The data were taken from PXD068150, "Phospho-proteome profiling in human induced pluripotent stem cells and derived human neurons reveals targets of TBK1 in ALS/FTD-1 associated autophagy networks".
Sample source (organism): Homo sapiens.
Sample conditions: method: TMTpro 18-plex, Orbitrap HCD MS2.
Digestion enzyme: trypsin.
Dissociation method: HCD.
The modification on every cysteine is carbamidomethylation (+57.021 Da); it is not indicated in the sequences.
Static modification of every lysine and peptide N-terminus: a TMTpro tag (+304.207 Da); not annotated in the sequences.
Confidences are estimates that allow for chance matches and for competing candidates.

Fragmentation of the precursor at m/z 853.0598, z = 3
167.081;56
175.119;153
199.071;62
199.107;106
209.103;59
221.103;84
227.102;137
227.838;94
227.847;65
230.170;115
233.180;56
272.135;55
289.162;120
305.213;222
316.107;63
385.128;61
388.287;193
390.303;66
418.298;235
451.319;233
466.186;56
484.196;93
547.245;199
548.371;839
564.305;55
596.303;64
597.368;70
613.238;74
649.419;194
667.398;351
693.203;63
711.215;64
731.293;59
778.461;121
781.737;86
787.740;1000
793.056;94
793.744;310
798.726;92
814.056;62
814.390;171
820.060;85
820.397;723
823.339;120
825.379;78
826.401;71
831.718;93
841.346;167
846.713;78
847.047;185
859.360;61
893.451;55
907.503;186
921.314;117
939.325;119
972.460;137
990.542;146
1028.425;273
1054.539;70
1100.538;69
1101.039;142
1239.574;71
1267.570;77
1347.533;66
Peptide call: LPPRQPTVAS[Phospho]PAES[Phospho]DEENR [90%]
Theoretical neutral mass: 2556.1583 Da
Residues the ladder does not order: P2-V8, A9-D15
Interpreted peaks: {"175.119": "y1", "272.135": "y2-NH3", "289.162": "y2", "305.213": "tag ion", "390.303": "a1", "418.298": "b1", "466.186": "y8-H3PO4(2+)", "547.245": "y4", "597.368": "b8(2+)", "667.398": "b10-H3PO4(2+)", "731.293": "y6-H3PO4", "820.397": "precursor-H3PO4(3+)", "847.047": "precursor-H2O(3+)", "1028.425": "y9-H3PO4"}